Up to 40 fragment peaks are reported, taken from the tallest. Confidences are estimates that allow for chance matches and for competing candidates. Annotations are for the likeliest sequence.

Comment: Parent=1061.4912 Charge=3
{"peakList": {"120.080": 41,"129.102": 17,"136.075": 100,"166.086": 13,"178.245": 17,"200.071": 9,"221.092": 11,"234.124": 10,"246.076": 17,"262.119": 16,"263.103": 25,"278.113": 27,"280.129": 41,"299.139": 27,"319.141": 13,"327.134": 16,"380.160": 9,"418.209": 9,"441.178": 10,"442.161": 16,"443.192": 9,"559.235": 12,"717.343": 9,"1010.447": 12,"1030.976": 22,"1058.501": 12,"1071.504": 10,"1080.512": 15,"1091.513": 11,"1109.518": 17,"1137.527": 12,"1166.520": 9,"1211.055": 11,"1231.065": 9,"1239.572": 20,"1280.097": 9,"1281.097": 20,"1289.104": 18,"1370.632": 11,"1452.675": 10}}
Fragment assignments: none made
Best candidate: no reliable match
Precursor neutral mass: 3181.452 Da

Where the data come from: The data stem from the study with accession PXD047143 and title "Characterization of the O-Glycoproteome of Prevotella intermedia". The origin of the sample is Prevotella intermedia ATCC 25611 = DSM 20706. Sample conditions: strain: ATCC 25611. Cleaved with trypsin. Instrument | Orbitrap Fusion Lumos.